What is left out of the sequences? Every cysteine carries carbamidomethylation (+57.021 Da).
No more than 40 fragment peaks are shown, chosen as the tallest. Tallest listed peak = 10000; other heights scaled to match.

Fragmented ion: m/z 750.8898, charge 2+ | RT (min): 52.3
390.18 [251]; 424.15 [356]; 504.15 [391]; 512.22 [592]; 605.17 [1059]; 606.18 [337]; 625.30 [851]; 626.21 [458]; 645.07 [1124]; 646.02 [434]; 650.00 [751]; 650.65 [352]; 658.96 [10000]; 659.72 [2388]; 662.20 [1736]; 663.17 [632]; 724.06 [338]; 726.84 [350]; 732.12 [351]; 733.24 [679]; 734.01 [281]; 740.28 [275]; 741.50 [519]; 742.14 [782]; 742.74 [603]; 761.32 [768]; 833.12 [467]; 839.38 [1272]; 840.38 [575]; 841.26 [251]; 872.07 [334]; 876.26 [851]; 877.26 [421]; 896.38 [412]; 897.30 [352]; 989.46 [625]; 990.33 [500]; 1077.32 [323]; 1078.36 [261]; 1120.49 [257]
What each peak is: 390.18 = y3 +NEK; 504.15 = y4 +N; 605.17 = y5 +T; 662.20 = y6 +G; 761.32 = y7 +V; 876.26 = y8 +D; 989.46 = y9 +I; 1120.49 = y10 +M; 658.96 = y12²⁺ +PV; 512.22 = b5; 625.30 = b6 +I; 740.28 = b7 +D; 839.38 = b8 +V; 896.38 = b9 +G; 645.07 = y6-NH3; 606.18 = y5 M+1; 626.21 = b6 M+1; 646.02 = y6-NH3 M+1; 663.17 = y6 M+1; 840.38 = b8 M+1; 877.26 = y8 M+1; 990.33 = y9 M+1
Top hit: ALPVMIDVGTNNEK
Estimated confidence: 0.99
Mods: none
Calculated monoisotopic mass: 1499.7654 Da
Precursor mass error: -0.2 ppm
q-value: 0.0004
Order not shown by the fragments: A1-L2, P3-V4, N12-K14

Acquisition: The digest was prepared with trypsin. Peptide fragmentation: CID. Fragments were measured at unit resolution, so match them within 0.5 m/z.